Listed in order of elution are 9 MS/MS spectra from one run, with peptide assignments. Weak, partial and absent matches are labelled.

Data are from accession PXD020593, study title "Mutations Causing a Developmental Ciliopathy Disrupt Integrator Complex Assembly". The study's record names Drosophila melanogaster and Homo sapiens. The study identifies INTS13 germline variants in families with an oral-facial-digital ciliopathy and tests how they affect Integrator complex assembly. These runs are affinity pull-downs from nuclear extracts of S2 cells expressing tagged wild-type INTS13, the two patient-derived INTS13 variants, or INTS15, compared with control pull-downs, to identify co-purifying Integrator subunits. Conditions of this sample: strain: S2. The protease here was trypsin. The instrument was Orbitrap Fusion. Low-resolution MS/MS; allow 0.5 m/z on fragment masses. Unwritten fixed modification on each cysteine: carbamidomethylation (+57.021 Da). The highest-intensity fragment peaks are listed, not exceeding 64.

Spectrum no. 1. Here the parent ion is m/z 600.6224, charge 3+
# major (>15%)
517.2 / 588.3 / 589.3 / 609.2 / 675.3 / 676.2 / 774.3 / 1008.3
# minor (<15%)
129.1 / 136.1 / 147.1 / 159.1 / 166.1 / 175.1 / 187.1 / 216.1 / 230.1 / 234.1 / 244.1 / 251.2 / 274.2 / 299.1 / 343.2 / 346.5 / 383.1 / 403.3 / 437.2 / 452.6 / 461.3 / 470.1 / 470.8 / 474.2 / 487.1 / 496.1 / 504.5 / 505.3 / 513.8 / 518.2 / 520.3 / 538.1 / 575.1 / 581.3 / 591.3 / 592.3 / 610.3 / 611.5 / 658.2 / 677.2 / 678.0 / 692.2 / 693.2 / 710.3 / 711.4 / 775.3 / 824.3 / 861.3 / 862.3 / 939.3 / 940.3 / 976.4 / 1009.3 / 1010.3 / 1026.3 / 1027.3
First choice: no reliable match

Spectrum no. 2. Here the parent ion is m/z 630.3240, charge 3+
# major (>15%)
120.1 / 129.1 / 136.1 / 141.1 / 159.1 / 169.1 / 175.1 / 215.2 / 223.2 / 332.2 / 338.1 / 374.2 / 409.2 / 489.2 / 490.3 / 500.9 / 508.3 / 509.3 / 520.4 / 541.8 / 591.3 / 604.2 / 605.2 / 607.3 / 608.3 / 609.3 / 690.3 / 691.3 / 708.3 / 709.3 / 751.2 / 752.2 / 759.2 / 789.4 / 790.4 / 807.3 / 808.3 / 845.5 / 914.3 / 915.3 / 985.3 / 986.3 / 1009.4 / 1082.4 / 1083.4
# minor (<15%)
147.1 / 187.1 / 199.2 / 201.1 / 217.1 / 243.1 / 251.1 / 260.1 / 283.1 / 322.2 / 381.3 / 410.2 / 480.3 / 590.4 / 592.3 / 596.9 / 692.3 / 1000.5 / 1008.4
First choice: none found

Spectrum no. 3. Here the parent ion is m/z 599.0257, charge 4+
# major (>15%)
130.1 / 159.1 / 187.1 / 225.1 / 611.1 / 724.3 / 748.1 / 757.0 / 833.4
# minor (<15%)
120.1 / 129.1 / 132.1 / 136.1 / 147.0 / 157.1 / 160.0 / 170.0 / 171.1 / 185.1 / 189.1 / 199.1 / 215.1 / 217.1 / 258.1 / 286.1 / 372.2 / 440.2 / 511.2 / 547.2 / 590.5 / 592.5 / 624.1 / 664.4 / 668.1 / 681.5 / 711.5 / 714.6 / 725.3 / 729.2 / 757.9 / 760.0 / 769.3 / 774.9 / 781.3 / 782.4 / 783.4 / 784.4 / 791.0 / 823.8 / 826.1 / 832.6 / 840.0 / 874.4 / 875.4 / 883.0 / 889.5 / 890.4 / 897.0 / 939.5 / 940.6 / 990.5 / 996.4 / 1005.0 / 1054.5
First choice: no reliable match

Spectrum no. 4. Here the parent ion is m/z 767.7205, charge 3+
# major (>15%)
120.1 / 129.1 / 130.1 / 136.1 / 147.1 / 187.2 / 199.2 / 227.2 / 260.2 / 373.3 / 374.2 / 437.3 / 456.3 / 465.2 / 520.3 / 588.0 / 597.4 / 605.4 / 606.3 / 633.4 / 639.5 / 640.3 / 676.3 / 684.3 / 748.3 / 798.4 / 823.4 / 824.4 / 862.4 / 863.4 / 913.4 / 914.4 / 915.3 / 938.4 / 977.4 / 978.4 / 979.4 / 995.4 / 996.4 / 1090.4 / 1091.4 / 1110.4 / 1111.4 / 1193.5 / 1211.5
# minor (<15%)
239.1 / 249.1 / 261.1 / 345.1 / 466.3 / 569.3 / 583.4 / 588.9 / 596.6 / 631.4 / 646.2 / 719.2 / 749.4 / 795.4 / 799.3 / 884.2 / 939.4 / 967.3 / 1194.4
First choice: no peptide assigned

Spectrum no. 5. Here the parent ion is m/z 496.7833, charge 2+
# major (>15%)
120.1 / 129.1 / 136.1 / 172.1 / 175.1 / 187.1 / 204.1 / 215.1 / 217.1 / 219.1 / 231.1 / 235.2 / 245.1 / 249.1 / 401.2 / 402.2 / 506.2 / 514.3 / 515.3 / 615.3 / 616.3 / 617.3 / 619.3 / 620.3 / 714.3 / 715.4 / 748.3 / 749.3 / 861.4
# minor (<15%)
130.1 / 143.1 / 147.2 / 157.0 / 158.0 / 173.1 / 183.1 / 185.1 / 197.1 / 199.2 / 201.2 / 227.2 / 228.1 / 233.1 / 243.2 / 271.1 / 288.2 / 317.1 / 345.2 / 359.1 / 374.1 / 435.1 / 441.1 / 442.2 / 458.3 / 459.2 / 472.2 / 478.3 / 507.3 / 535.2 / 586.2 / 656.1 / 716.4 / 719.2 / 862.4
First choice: MLEIAFLR (99%)
Modifications: none
Calculated monoisotopic mass: 991.5525 Da
Precursor error: -0.4 ppm
Taxon: Drosophila melanogaster
Annotated peaks:
| m/z | ion |
|---|---|
| 120.1 | imm. F |
| 157.0 | y(1)-H2O+ |
| 175.1 | y(1)+ |
| 217.1 | a(2)+ |
| 245.1 | b(2)+ |
| 271.1 | y(2)-NH3+ |
| 288.2 | y(2)+ |
| 374.1 | b(3)+ |
| 435.1 | y(3)+ |
| 506.2 | y(4)+ |
| 507.3 | y(4)+ isotope |
| 619.3 | y(5)+ |
| 620.3 | y(5)+ isotope |
| 748.3 | y(6)+ |
| 749.3 | y(6)+ isotope |
| 861.4 | y(7)+ |
| 862.4 | y(7)+ isotope |

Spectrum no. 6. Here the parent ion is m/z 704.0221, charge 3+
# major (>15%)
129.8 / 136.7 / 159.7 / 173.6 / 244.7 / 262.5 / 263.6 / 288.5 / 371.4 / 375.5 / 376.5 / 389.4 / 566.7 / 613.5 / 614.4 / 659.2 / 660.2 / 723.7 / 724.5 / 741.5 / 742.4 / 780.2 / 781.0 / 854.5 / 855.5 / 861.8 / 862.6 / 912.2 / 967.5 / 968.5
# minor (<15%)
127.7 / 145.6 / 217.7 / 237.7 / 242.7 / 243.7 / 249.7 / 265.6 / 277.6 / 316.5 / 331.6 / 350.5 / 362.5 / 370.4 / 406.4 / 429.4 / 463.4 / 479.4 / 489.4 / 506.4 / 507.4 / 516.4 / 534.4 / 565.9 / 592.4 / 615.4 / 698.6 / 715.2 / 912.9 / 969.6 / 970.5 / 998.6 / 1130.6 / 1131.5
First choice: EQLQEEKQELLEYM[+15.9949]RK (30%)
Annotated peaks:
| m/z | ion |
|---|---|
| 371.4 | b(3)+ |
| 613.5 | y(4)+ or y(9)++ |

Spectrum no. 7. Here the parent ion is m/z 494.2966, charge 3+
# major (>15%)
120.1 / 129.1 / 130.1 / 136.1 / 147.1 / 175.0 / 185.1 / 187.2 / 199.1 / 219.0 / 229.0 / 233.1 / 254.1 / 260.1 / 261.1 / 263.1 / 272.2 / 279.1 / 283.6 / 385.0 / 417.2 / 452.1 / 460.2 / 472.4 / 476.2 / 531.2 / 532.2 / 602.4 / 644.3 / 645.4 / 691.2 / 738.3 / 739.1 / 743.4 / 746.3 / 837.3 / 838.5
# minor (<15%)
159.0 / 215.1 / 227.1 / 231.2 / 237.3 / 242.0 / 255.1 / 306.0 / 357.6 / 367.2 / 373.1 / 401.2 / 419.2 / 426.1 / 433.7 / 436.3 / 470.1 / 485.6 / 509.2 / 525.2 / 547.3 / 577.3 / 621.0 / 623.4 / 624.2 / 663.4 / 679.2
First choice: not identified

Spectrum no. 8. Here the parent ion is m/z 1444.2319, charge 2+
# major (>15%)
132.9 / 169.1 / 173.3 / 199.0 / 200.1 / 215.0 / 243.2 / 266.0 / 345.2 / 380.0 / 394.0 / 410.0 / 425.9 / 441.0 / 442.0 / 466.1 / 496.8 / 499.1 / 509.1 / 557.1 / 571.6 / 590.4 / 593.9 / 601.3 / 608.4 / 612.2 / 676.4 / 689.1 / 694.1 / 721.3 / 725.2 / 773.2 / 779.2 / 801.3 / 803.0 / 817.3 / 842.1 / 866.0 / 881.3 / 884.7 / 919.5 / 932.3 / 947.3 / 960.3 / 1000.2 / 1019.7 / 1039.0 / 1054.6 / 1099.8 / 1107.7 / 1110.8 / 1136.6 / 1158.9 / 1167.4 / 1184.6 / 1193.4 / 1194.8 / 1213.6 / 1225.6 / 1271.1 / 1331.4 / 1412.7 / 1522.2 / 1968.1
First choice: unassigned

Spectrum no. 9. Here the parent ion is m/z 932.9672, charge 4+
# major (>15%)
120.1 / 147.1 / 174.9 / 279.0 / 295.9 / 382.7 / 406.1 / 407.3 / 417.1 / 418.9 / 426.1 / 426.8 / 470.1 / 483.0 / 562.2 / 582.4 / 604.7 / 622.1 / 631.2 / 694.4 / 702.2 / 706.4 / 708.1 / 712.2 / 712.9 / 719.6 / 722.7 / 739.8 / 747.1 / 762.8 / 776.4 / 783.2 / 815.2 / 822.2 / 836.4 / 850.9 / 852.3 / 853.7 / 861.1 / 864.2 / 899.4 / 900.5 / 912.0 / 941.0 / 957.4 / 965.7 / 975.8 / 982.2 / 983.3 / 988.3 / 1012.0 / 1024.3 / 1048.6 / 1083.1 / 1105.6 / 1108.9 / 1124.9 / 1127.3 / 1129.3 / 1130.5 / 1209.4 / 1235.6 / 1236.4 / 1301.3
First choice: not identified